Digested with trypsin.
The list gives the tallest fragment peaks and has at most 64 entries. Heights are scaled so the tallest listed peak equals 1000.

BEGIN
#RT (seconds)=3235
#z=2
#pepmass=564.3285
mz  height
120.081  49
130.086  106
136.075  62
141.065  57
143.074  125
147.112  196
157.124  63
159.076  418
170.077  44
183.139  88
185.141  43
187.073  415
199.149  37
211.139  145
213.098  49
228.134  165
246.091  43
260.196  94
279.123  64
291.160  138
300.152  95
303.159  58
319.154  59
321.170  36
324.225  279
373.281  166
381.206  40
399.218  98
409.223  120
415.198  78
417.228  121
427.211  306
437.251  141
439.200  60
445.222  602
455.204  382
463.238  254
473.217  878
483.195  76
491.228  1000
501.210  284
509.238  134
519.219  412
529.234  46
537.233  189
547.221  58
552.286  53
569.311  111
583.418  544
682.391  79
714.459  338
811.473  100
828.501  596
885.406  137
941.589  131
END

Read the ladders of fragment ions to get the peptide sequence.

The precursor ion at m/z 564.3285 carries charge 2+, so its neutral mass is 1126.642 Da.

Stepping through the y ions from the C-terminus, beginning from water plus a proton (19.018):
y1 147.112: +128.094 = K
y2 260.196: +113.084 = L/I
y3 373.281: +113.085 = L/I
y5 583.418: +210.137 = tentatively L/I + P, order unknown
y6 714.459: +131.041 = M
y7 828.501: +114.042 = N
y8 941.589: +113.088 = L/I
What is left from the last y ion to MH+: 186.06 = tentatively W, or A + D, or E + G, order unknown

From a start of one proton (1.007), the b ions read from the N-terminal end:
b(n) 187.073: +186.066 = tentatively W, or A + D, or E + G, order unknown
b(n) 300.152: +113.079 = L/I

Partial sequence: [186.066 Da]LNM[210.137 Da]LLK. Any L could be I.

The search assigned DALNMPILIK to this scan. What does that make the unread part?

186.066 = DA (calculated 186.064)
210.137 = PI (calculated 210.137)
The whole peptide comes to 1126.642 Da, against 1126.642 measured.

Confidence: 99%
Peak labels:
* 130.09 = y1-NH3
* 147.11 = y1
* 159.08 = a2
* 187.07 = b2
* 260.20 = y2
* 300.15 = b3
* 373.28 = y3
* 583.42 = y5
* 714.46 = y6
* 811.47 = y7-NH3
* 828.50 = y7
* 941.59 = y8